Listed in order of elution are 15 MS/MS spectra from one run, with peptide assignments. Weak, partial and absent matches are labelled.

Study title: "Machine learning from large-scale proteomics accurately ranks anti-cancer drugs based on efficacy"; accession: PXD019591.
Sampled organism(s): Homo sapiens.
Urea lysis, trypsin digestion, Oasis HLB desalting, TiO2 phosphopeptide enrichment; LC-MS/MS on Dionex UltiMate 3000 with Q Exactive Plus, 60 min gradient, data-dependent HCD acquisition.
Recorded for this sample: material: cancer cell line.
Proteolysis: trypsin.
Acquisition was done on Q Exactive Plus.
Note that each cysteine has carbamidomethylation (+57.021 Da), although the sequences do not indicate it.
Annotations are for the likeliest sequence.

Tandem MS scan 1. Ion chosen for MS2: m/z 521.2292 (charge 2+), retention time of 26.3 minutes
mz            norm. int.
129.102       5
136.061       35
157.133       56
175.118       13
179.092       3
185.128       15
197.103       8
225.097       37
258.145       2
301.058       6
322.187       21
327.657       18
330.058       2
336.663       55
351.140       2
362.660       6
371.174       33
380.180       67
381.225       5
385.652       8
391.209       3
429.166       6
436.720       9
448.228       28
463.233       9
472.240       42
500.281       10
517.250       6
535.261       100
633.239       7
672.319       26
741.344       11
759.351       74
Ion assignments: b6-H2O at 535.261, y7-H3PO4 at 759.351, y7-H3PO4++ at 380.180, a2 at 157.133, y6-H3PO4++ at 336.663, parent-H3PO4++ at 472.240, int(SH) at 225.097, y4-H3PO4 at 448.228, y6-H3PO4 at 672.319, y2 at 322.187, b2 at 185.128, y1 at 175.118, y8-H3PO4++ at 436.720, y6++ at 385.652, int(SH-CO) at 197.103, y5 at 633.239, y7++ at 429.166, b4-H2O at 391.209
Possible identities: {"AISHSGS(ph)FR": 0.95}
Error: -0.2 ppm

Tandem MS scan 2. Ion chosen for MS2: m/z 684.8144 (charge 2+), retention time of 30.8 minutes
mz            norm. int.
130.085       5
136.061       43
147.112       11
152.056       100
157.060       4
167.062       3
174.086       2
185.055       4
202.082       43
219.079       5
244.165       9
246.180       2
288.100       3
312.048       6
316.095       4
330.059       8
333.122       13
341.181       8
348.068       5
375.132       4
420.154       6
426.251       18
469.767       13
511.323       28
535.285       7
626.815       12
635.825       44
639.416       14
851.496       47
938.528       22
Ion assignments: y8-H3PO4 at 851.496, parent-H3PO4++ at 635.825, b2 at 202.082, y5-H3PO4 at 511.323, y9-H3PO4 at 938.528, y8-H3PO4++ at 426.251, y6-H3PO4 at 639.416, b3 at 333.122, y9-H3PO4++ at 469.767, y1 at 147.112, int(PDK) at 341.181, y10-H3PO4++ at 535.285, b4 at 420.154, y1-NH3 at 130.085, int(MS) at 219.079, b3-NH3 at 316.095, b2-NH3 at 185.055, a2 at 174.086, y2 at 246.180
Possible identities: {"SNMSPDKPVS(ph)VK": 0.99}
Error: -1.0 ppm

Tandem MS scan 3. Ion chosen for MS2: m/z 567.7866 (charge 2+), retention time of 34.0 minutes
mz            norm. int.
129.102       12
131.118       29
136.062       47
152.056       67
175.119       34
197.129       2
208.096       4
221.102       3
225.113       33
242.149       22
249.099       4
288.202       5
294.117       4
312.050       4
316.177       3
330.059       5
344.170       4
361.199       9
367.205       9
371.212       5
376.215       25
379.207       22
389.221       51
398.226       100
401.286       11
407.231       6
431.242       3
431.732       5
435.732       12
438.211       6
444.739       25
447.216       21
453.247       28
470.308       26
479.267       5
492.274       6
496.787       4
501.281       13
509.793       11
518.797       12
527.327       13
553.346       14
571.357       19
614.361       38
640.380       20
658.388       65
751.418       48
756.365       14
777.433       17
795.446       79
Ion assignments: y7-H3PO4++ at 398.226, y7-H3PO4 at 795.446, y6-H3PO4 at 658.388, y1 at 175.119, b4-NH3++ at 225.113, y4-H3PO4 at 470.308, b2 at 242.149, b3 at 379.207, y7++ at 447.216, y5-H3PO4 at 571.357, y6 at 756.365, parent-H3PO4++ at 518.797, y3 at 401.286, b3-H2O at 361.199, y7-H2O++ at 438.211, y2 at 288.202
Possible identities: {"LQHSTS(ph)ILR": 0.95}
Error: -0.7 ppm

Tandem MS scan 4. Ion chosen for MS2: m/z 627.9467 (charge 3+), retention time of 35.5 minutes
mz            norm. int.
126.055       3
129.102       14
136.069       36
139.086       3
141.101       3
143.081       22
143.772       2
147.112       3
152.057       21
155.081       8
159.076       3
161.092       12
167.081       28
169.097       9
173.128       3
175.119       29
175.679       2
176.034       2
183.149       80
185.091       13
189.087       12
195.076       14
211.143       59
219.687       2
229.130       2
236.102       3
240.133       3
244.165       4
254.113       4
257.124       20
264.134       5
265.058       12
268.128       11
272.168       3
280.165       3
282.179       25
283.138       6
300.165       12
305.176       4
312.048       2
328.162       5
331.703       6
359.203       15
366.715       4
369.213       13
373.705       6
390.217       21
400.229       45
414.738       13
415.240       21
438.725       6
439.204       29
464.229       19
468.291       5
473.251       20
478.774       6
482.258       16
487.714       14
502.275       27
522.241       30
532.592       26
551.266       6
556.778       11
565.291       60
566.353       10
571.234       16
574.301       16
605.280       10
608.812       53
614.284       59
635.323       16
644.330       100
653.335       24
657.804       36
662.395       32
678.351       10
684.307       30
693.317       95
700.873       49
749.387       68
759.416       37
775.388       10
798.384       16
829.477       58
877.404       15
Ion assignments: y13-H3PO4++ at 693.317, y11-H3PO4++ at 614.284, y3 at 400.229, y12-H3PO4++ at 657.804, y9-H3PO4++ at 522.241, y7++ at 439.204, y1 at 175.119, int(PLA) at 282.179, y7-H3PO4++ at 390.217, y9++ at 571.234, y15-H3PO4++ at 798.384, y7 at 877.404, int(PLAS) at 369.213, a2 at 161.092, b2 at 189.087, b3-H2O at 268.128
Possible identities: {"STPLASPSPS(ph)PGRS(ph)PQR": 0.85, "STPLASPS(ph)PSPGRS(ph)PQR": 0.10}
Error: -0.0 ppm

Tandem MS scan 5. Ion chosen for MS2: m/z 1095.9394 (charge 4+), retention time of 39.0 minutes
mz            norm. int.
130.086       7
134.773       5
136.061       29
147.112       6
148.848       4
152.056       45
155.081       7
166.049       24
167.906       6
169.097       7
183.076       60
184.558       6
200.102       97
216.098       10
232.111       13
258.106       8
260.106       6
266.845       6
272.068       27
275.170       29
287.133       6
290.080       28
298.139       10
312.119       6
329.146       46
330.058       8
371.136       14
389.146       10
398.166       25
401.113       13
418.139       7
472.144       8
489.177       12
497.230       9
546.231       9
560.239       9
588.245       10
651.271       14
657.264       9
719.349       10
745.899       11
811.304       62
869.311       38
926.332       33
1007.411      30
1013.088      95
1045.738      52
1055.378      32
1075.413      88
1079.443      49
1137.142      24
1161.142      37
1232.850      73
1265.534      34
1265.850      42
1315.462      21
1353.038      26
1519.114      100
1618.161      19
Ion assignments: y27-H3PO4++ at 1519.114, b2 at 200.102, y19-H3PO4++ at 1075.413, y7 at 811.304, b2-NH3 at 183.076, y27+++ at 1045.738, y28+++ at 1079.443, b3 at 329.146, y15-H3PO4++ at 869.311, y8 at 926.332, y9 at 1055.378, y3 at 275.170, int(EC) at 290.080, int(EC-H2O) at 272.068, y11 at 1315.462, y29-H3PO4++ at 1618.161, int(ECV-H2O) at 371.136, y6 at 651.271, int(CV-CO) at 232.111, b4 at 489.177, b5 at 588.245, int(ECV) at 389.146, int(SQ) at 216.098, b6-H2O at 657.264, y5-H2O at 546.231, int(QE) at 258.106, b4-NH3 at 472.144, y1-NH3 at 130.086, int(QEC) at 418.139, int(PA) at 169.097, y1 at 147.112, int(SQA) at 287.133, int(CV) at 260.106, b3-NH3 at 312.119
Possible identities: {"AQECVSQASSPTPPHGYAHQPALMHSES(ph)MEEDCSCEGAK": 0.45, "AQECVSQASSPTPPHGYAHQPALMHS(ph)ESMEEDCSCEGAK": 0.45}

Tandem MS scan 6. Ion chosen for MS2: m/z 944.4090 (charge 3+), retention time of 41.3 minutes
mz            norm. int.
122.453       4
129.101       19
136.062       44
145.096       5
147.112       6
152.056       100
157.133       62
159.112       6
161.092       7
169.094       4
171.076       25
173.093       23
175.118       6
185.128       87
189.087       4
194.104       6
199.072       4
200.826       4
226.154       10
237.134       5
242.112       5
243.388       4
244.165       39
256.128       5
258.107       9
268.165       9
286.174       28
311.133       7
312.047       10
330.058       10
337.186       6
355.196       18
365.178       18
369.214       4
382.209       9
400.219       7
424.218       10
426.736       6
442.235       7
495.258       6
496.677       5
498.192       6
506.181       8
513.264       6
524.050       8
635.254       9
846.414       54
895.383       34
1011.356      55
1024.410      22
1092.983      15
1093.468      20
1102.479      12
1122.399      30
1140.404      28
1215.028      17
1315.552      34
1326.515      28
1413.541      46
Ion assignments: b2 at 185.128, a2 at 157.133, y8 at 1011.356, b17++ at 846.414, y12 at 1413.541, y2 at 244.165, y12-H3PO4 at 1315.552, y9-H2O at 1122.399, y11 at 1326.515, y9 at 1140.404, b3 at 286.174, int(TS-H2O) at 171.076, int(AT) at 173.093, y1-H2O at 129.101, b4-H2O at 355.196, y2-H2O at 226.154, y5 at 635.254, b3-H2O at 268.165, y8++ at 506.181, int(TS-CO) at 161.092, y4-H3PO4 at 400.219, b5-H2O at 442.235, y1 at 147.112, b6-H2O at 513.264, y4 at 498.192, int(AT-CO) at 145.096, int(TS) at 189.087
Possible identities: {"LATSSASSQSHTFISSVESECHSS(ph)PK": 0.75, "LATSSASSQSHTFISSVESECHS(ph)SPK": 0.15}

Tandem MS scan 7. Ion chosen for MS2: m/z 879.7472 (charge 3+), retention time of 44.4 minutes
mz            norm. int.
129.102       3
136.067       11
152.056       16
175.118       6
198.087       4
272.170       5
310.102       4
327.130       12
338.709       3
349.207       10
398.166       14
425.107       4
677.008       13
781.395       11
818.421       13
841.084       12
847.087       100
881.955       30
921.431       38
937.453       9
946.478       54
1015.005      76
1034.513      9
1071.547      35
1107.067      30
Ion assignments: parent-H3PO4+++ at 847.087, y18++ at 1015.005, y17++ at 946.478, y10 at 1071.547, y16++ at 881.955, y20++ at 1107.067, b4-H3PO4 at 398.166, b3-H3PO4 at 327.130, y21+++ at 781.395, y6++ at 349.207, y1 at 175.118, y2 at 272.170, b2-H3PO4 at 198.087, b3 at 425.107
Possible identities: {"S(ph)QEALHEQSSYILSSAETPARPR": 0.90}
Error: -1.3 ppm

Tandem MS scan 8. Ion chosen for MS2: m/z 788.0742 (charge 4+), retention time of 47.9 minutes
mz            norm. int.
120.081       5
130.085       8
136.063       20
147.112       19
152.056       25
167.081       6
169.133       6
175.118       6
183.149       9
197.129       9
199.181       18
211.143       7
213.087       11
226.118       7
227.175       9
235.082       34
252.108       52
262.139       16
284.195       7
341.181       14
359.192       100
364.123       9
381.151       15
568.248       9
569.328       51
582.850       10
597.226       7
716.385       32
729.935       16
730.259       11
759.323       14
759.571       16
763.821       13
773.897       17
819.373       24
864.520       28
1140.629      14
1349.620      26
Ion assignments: y3 at 359.192, b2 at 252.108, y5 at 569.328, b2-NH3 at 235.082, y13++ at 716.385, y8 at 864.520, y1 at 147.112, y14++ at 773.897, y2 at 262.139, b3 at 381.151, y3-H2O at 341.181, y10 at 1140.629, int(PD) at 213.087, int(PL-CO) at 183.149, int(PV) at 197.129, b3-NH3 at 364.123, y1-NH3 at 130.085, int(PL) at 211.143, b5 at 597.226, int(PV-CO) at 169.133, imm(F) at 120.081
Possible identities: {"NHETDGGS(ph)AHGDDDDDGPHFEPVVPLPDK": 0.85, "NHET(ph)DGGSAHGDDDDDGPHFEPVVPLPDK": 0.05}
Error: -0.2 ppm

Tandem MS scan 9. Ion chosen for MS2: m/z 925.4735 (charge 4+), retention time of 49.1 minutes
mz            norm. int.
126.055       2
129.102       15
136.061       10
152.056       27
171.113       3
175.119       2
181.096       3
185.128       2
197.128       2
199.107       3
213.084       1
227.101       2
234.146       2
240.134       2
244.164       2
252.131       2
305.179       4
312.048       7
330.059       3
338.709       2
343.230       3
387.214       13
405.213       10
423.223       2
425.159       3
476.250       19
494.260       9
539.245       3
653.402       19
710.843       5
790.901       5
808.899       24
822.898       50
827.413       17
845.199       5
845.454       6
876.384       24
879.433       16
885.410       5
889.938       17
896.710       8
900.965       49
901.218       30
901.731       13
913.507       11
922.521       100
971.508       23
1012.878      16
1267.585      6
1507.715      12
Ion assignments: y17-H3PO4++ at 922.521, b16++ at 822.898, parent-H3PO4++++ at 900.965, parent-H3PO4++++ isotope at 901.218, y17++ at 971.508, y12-H3PO4++ at 653.402, b5-H2O at 476.250, b17++ at 879.433, y1-H2O at 129.102, b15 at 1507.715, b4-H2O at 405.213, b5 at 494.260, y3 at 305.179, int(PT-H2O) at 181.096, int(PT) at 199.107, int(VA) at 171.113, int(PTPQD) at 539.245, b4 at 423.223, a2 at 197.128, int(AAP) at 240.134, y2 at 234.146, int(PD) at 213.084
Possible identities: {"(pyro)-QLPTAAPDKTEVTGDHIPTPQDLPQRKPS(ph)LVASK": 0.55}

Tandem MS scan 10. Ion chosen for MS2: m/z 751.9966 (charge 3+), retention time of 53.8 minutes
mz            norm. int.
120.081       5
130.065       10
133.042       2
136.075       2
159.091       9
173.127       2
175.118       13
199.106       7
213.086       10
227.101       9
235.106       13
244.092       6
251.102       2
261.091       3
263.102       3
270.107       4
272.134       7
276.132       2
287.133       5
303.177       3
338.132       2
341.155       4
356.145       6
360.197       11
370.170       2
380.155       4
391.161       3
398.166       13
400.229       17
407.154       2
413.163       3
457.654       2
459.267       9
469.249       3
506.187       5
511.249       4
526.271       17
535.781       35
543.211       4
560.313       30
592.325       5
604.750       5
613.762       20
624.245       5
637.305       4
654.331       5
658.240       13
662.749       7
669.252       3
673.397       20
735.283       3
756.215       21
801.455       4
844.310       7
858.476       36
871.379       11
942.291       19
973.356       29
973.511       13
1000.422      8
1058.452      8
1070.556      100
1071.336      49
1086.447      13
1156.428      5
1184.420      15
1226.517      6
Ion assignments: y10 at 1070.556, b8 at 1071.336, y8 at 858.476, y10++ at 535.781, y5 at 560.313, b8-H3PO4 at 973.356, b6 at 756.215, y6 at 673.397, b7 at 942.291, b9 at 1184.420, y9 at 973.511, y1 at 175.118, b9-H3PO4 at 1086.447, int(PDGQ) at 398.166, b6-H3PO4 at 658.240, y3 at 360.197, int(PD) at 213.086, imm(W) at 159.091, y4 at 459.267, b2 at 272.134, a9 at 1156.428, y11++ at 592.325, b5-H3PO4 at 543.211, b3-H3PO4 at 341.155, int(PDG) at 270.107, int(PDGQI) at 511.249, y7 at 801.455, y2 at 303.177
Possible identities: {"RDS(ph)SDDWEIPDGQITVGQR": 0.60, "RDSS(ph)DDWEIPDGQITVGQR": 0.35}

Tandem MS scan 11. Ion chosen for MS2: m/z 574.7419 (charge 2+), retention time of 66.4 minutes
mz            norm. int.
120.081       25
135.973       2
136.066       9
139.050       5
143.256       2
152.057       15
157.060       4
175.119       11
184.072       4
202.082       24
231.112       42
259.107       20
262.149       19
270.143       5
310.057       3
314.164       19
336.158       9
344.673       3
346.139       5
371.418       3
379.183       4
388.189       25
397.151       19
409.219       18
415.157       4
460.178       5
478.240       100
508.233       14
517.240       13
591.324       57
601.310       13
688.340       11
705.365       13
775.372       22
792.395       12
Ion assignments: y4-H3PO4 at 478.240, y5-H3PO4 at 591.324, a2 at 231.112, imm(F) at 120.081, int(SN) at 202.082, b2 at 259.107, y2 at 262.149, y3 at 409.219, y6-H3PO4 at 705.365, y7-H3PO4 at 792.395, y1 at 175.119, b3 at 346.139, b4 at 460.178, int(SN-H2O) at 184.072
Possible identities: {"(pyro)-QFSNIS(ph)FSR": 0.99}
Error: -0.6 ppm

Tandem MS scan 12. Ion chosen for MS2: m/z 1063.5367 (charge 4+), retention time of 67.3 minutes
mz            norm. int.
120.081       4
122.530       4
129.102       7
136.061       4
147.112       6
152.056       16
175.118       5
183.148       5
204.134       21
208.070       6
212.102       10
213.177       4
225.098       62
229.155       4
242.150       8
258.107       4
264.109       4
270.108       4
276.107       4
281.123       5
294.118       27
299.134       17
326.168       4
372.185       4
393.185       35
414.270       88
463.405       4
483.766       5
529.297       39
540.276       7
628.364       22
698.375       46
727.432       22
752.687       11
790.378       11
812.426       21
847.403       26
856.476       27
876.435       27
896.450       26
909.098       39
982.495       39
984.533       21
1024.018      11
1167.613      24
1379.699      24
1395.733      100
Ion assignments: y13 at 1395.733, y4 at 414.270, b2 at 225.098, y13++ at 698.375, b18-H3PO4++ at 982.495, y5 at 529.297, b4-H3PO4 at 393.185, b3-H3PO4 at 294.118, y8 at 856.476, b26-H3PO4++ at 1379.699, y11-NH3 at 1167.613, y6 at 628.364, y7 at 727.432, y2 at 204.134, y9 at 984.533, int(PNS) at 299.134, b21+++ at 790.378, b20+++ at 752.687, int(PN) at 212.102, int(LQ) at 242.150, y1-H2O at 129.102, int(PNSLQ) at 540.276, y1 at 147.112, int(PNS-H2O) at 281.123, y9-H2O++ at 483.766, imm(F) at 120.081, int(DPL) at 326.168, int(QE) at 258.107
Possible identities: {"SHS(ph)VGGPLQNIDFTQRPFHGISTVSLPNSLQEVVDPLGK": 0.60, "SHSVGGPLQNIDFTQRPFHGIS(ph)TVSLPNSLQEVVDPLGK": 0.10, "SHSVGGPLQNIDFT(ph)QRPFHGISTVSLPNSLQEVVDPLGK": 0.10, "SHSVGGPLQNIDFTQRPFHGIST(ph)VSLPNSLQEVVDPLGK": 0.05}

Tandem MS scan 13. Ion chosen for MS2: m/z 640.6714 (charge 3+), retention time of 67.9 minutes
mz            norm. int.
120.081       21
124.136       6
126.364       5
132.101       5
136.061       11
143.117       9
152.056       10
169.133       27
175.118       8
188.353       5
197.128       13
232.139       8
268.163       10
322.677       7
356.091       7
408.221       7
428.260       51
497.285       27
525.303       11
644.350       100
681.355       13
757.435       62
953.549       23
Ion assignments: y6-H3PO4 at 644.350, y7-H3PO4 at 757.435, y4 at 428.260, int(PV-CO) at 169.133, y5-H3PO4 at 497.285, y9-H3PO4 at 953.549, imm(F) at 120.081, int(PV) at 197.128, b6 at 525.303, b3 at 268.163, a2 at 143.117, y1 at 175.118, y2 at 232.139, y6-H3PO4++ at 322.677
Possible identities: {"GLPLGSAVSSPVLFS(ph)PVGR": 0.98}
Error: +0.3 ppm

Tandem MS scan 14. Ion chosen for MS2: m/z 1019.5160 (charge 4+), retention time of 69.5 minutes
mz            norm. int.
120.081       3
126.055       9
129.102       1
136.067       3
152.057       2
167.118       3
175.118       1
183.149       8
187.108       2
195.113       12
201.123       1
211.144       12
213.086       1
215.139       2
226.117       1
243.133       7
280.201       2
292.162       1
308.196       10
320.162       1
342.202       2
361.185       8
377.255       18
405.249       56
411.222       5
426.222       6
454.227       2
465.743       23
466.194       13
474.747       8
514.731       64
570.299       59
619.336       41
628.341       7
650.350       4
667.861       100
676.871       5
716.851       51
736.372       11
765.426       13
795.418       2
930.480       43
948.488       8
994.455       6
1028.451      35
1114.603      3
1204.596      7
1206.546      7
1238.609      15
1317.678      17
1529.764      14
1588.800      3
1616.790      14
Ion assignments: y14-H3PO4++ at 667.861, y10++ at 514.731, y6 at 570.299, int(LPPP) at 405.249, y14++ at 716.851, y10-H3PO4 at 930.480, y13-H3PO4++ at 619.336, y10 at 1028.451, y10-H3PO4++ at 465.743, int(PL) at 211.144, int(PP) at 195.113, y8-H3PO4 at 736.372, int(LPP) at 308.196, int(PL-CO) at 183.149, b2 at 243.133, b4-H2O at 411.222, int(PP-CO) at 167.118, b11 at 1114.603, b8-H2O at 795.418, int(VS) at 187.108, a2 at 215.139, b3 at 342.202, y7-H3PO4++ at 320.162, int(PGA) at 226.117, int(PPP) at 292.162, int(PD) at 213.086, y1 at 175.118, int(LS) at 201.123
Possible identities: {"LEVSVDGLTLSPDPEERPGAEGAPLLPPPLPPPS(ph)PPGSGR": 0.90}
Error: -0.0 ppm

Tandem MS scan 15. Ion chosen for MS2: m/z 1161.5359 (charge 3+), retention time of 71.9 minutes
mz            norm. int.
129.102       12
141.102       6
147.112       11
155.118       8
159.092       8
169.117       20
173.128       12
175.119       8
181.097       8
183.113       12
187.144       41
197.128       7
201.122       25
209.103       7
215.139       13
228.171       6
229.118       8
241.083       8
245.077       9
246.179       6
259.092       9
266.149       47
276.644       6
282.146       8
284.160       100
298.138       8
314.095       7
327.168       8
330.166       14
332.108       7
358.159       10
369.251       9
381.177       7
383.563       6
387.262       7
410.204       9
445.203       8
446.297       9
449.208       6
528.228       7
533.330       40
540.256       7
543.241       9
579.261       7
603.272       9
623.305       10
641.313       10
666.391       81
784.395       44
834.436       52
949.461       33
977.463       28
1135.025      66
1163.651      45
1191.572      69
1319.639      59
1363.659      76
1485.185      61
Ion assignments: b3-H2O at 284.160, y25-H3PO4++ at 1363.659, y21-H3PO4++ at 1191.572, y20-H3PO4++ at 1135.025, y7 at 834.436, y5 at 533.330, y8 at 949.461, y17-H3PO4++ at 977.463, b2 at 201.122, int(TID) at 330.166, y4-NH3++ at 215.139, b2-H2O at 183.113, a2 at 173.128, y1-H2O at 129.102, y1 at 147.112, b6-H2O at 641.313, int(IDE) at 358.159, int(DE) at 245.077, y4 at 446.297, int(ID) at 229.118, imm(W) at 159.092, int(DES-H2O) at 314.095, int(DES) at 332.108, y2-H2O at 228.171, y2 at 246.179
Possible identities: {"LSTIDESGSILSDISFDKTDES(ph)LDWDSSLVK": 0.55, "LSTIDESGSILSDIS(ph)FDKTDESLDWDSSLVK": 0.20, "LSTIDESGSILSDISFDKT(ph)DESLDWDSSLVK": 0.15}